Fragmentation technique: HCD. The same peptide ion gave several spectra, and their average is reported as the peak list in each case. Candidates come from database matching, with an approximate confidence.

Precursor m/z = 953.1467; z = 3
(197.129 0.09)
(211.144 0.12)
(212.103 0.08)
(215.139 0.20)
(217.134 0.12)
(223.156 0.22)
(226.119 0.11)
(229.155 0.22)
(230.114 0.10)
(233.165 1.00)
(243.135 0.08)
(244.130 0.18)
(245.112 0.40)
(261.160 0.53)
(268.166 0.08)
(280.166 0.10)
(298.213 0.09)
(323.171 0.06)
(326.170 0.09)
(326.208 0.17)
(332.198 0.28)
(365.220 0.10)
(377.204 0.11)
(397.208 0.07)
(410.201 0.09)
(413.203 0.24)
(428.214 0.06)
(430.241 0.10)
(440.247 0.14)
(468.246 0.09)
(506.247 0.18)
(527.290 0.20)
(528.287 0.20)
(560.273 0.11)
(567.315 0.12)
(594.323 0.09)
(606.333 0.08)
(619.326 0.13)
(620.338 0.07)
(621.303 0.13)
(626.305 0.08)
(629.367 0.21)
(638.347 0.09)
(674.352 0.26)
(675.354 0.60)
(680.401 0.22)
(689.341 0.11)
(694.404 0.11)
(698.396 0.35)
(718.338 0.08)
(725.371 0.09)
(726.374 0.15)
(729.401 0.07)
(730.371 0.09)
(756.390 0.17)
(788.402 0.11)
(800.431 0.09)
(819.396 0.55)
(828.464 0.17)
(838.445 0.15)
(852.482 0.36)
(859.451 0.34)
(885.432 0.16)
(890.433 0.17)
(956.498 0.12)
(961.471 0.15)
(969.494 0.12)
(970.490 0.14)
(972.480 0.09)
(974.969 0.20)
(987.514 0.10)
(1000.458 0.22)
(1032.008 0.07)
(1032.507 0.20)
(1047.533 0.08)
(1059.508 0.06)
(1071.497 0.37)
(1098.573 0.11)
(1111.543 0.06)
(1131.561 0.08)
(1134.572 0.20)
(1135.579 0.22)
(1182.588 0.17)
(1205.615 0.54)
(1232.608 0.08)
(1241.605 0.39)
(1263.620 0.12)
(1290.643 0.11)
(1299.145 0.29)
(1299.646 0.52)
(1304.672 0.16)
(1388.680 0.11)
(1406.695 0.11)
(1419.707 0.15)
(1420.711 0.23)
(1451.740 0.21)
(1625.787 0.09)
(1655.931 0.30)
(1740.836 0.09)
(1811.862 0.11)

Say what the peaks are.
233.165 a2 | 245.112 y4-NH3^2 | 261.160 b2 | 268.166 PLG internal | 332.198 b3 | 377.204 y3 | 506.247 y4 | 567.315 PLGLAD internal | 619.326 y5 | 620.338 y5+i | 621.303 y11^2 | 726.374 y13^2 | 756.390 y6 | 885.432 y7 | 974.969 y18^2 | 1000.458 y8 | 1071.497 y9 | 1131.561 y21^2 | 1241.605 y11 | 1263.620 y23^2 | 1290.643 y24-NH3^2 | 1299.145 y24^2 | 1299.646 y24^2+i | 1388.680 b13-H2O | 1406.695 b13 | 1451.740 y13 | 1625.787 y15 | 1740.836 y16 | 1811.862 y17

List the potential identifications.
FIAYTSLLHADSSPLGLADEHIETEK (0.99)

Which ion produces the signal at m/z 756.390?
At m/z 756.390 the ion is y6, which denotes the last 6 residues (HIETEK), charge 1+.

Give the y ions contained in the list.
y3, y4, y5, y6, y7, y8, y9, y11, y13, y15, y16, y17, y18, y21, y23 and y24.

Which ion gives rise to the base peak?
m/z 233.165 represents a2, namely the first 2 residues (FI), charge 1+, minus CO.